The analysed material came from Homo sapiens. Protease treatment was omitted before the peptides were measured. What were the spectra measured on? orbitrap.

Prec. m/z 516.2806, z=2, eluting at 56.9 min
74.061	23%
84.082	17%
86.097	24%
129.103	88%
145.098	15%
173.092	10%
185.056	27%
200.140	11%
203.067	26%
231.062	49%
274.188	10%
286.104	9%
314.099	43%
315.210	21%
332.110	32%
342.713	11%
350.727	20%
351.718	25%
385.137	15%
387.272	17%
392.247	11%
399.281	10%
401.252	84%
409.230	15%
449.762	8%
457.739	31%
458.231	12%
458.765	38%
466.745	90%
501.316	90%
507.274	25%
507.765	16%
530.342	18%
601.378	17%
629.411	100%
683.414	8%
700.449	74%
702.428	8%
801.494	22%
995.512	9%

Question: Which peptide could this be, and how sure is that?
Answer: DDTAKNLRV (0.99)

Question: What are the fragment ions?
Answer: imm(T) (74.061), imm(K-NH3) (84.082), imm(L/I) (86.097), TA-CO internal (145.098), TA internal (173.092), AK internal (200.140), a2+ (203.067), b2+ (231.062), y2+ (274.188), b3-H2O+ (314.099), y5++ (315.210), b3+ (332.110), y6++ (350.727), b4-H2O+ (385.137), y3+ (387.272), y7-H2O++ (392.247), y7++ (401.252), y8-H2O++ (449.762), b8++ (457.739), y8++ (458.765), y4+ (501.316), p-H2O++ (507.274), p-NH3++ (507.765), y5+ (629.411), y6+ (700.449), y7+ (801.494)

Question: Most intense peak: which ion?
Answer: It is y5+ at m/z 629.411: the last 5 residues (KNLRV), charge 1+.